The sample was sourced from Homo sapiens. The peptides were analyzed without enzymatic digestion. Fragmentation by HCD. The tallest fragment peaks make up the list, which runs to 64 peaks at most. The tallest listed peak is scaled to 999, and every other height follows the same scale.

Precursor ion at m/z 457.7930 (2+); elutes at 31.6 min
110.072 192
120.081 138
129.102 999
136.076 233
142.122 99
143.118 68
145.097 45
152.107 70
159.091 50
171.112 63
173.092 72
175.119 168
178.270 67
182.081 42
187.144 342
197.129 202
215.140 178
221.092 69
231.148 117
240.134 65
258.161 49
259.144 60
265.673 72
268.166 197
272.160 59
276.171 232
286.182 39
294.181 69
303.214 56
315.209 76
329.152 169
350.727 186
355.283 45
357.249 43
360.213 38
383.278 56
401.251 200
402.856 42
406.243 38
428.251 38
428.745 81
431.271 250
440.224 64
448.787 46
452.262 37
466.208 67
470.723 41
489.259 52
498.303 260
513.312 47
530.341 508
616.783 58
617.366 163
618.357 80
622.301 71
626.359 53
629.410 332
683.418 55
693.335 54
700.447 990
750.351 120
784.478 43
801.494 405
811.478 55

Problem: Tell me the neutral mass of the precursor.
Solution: It comes to 913.571 Da, via (m/z − 1.00728) × 2.

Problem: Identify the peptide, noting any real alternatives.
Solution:
  LTAVVQKR (confidence 99%)

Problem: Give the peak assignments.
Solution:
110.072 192 unknown
120.081 138 unknown
129.102 999 unknown
136.076 233 unknown
142.122 99 unknown
143.118 68 internal AV-28
145.097 45 internal TA-28
152.107 70 unknown
159.091 50 unknown
171.112 63 internal AV
173.092 72 internal TA
175.119 168 y1
178.270 67 unknown
182.081 42 unknown
187.144 342 a2
197.129 202 b2-18
215.140 178 b2
221.092 69 unknown
231.148 117 unknown
240.134 65 unknown
258.161 49 unknown
259.144 60 unknown
265.673 72 y4(2+)
268.166 197 b3-18
272.160 59 internal TAV
276.171 232 unknown
286.182 39 unknown
294.181 69 unknown
303.214 56 y2
315.209 76 y5(2+)
329.152 169 unknown
350.727 186 y6(2+)
355.283 45 unknown
357.249 43 unknown
360.213 38 unknown
383.278 56 unknown
401.251 200 y7(2+)
402.856 42 unknown
406.243 38 unknown
428.251 38 unknown
428.745 81 unknown
431.271 250 y3
440.224 64 unknown
448.787 46 precursor-18(2+)
452.262 37 unknown
466.208 67 unknown
470.723 41 unknown
489.259 52 unknown
498.303 260 unknown
513.312 47 y4-17
530.341 508 y4
616.783 58 unknown
617.366 163 unknown
618.357 80 unknown
622.301 71 unknown
626.359 53 unknown
629.410 332 y5
683.418 55 y6-17
693.335 54 unknown
700.447 990 y6
750.351 120 unknown
784.478 43 unknown
801.494 405 y7
811.478 55 unknown

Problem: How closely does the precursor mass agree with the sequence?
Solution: Calculated m/z: 457.7927; error: +0.6 ppm.

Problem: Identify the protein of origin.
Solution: Small ribosomal subunit protein uS3 (RPS3, P23396), residues 69 to 76.

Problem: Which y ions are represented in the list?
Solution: y1, y2, y3, y4, y5, y6 and y7.